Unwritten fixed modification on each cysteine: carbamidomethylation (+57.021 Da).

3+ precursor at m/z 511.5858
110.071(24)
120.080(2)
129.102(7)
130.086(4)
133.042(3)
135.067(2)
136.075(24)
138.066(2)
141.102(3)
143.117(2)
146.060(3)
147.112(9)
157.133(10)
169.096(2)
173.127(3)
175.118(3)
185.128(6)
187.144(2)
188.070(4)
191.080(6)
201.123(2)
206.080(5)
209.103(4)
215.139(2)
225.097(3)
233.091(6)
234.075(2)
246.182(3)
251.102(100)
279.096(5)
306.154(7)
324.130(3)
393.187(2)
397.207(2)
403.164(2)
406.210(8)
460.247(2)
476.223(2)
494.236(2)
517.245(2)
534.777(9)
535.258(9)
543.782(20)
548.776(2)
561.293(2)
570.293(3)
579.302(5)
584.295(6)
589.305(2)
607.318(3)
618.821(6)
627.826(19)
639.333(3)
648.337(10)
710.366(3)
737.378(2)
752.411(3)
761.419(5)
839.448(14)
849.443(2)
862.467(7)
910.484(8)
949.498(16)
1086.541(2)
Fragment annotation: 110.071 = H immonium | 129.102 = y1-H2O | 130.086 = y1-NH3 | 133.042 = C(cam) immonium | 136.075 = Y immonium | 141.102 = PA-CO internal | 147.112 = y1 | 169.096 = PA internal | 187.144 = TL-CO internal | 209.103 = AH internal | 215.139 = TL internal | 225.097 = HS internal | 246.182 = y2 | 251.102 = a2 | 279.096 = b2 | 306.154 = PAH internal | 393.187 = PAHS internal | 403.164 = LEC internal | 406.210 = y3 | 494.236 = PAHST internal | 517.245 = y4-H2O | 534.777 = y9-H2O 2+ | 535.258 = y4 | 543.782 = y9 2+ | 570.293 = y10-H2O 2+ | 579.302 = y10 2+ | 607.318 = PAHSTL internal | 618.821 = y11-H2O 2+ | 627.826 = y11 2+ | 648.337 = y5 | 761.419 = y6 | 862.467 = y7 | 949.498 = y8
ID: DYPAHSTLLECVK (very strong, 99%)
Elemental formula: C67H105N17O22S; Precursor error: +1.0 ppm; Backbone bonds with an ion: 11 of 12; Neutral mass: 1531.736 Da

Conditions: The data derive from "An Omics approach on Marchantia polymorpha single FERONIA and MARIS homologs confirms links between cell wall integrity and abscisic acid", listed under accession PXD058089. This one is from Marchantia polymorpha. Experimental condition: run type: fraction series; material: thallus with rhizoids; pooled conditions: Tak-1, Tak-2, Mpfer-1, Mpmri-1; extract: strong cation exchange fractionation; fraction: SCX fraction 7. Proteins were proteolysed with trypsin. Run on Q Exactive Plus, fragmented with HCD.